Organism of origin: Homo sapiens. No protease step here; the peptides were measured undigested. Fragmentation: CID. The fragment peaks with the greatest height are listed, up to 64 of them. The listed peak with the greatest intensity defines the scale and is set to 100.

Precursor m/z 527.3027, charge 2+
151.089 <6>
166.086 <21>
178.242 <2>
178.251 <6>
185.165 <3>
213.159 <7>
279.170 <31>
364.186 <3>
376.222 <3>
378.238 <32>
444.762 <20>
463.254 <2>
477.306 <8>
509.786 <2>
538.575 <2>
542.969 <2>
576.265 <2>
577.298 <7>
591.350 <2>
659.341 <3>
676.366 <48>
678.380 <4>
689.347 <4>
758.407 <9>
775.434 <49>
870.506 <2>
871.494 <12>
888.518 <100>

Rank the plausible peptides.
  VYLSNVVLF - confident

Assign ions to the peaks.
166.09 (y1) | 279.17 (y2) | 378.24 (y3) | 477.31 (y4) | 591.35 (y5) | 678.38 (y6) | 376.22 (b3) | 463.25 (b4) | 577.30 (b5) | 676.37 (b6) | 775.43 (b7) | 888.52 (b8) | 659.34 (b6-NH3) | 758.41 (b7-NH3) | 870.51 (b8-H2O) | 871.49 (b8-NH3) | 185.17 (int(VL-CO)) | 213.16 (int(VL)) | 364.19 (int(YLS))